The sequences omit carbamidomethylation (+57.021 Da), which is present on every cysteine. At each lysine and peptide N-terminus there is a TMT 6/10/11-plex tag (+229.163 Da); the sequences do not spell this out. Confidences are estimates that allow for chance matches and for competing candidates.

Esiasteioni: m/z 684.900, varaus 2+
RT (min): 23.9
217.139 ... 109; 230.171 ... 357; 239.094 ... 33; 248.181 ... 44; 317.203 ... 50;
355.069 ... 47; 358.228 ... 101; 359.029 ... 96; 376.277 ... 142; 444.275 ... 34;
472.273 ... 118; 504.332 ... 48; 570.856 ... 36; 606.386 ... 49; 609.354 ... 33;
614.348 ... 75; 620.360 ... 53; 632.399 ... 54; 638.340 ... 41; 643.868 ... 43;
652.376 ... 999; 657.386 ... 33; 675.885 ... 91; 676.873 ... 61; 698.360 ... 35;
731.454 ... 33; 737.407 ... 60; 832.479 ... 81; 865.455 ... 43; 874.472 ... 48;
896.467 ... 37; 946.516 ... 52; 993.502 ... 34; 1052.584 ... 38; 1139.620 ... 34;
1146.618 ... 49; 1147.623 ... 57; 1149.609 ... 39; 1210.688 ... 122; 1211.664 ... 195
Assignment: SSSFVQQK (prob. 98%)
Modifications: only the fixed ones; Monoisotopic mass: 1367.7815 Da; Bonds covered: 5 of 7; Source protein: Serine/arginine repetitive matrix 2 (Srrm2, A0A8I6A2Y2); Taxon: Rattus norvegicus; Precursor neutral mass: 1367.785 Da; Termini: one end was not made by the enzyme
Matched peaks: 376.277 is y1, 504.332 is y2, 632.399 is y3, 731.454 is y4, 1052.584 is y7, 317.203 is b1, 638.340 is b4, 737.407 is b5, 865.455 is b6, 993.502 is b7, 675.885 is prec-H2O²⁺, 230.171 is cleaved tag

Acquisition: Organism: Rattus norvegicus. Sample conditions: material: adenohypophysis; multiplexed conditions: negative control and GnRH (gonadorelin) treated. Proteolytic enzyme: trypsin. Fragmentation by HCD; spectra measured on Q Exactive HF.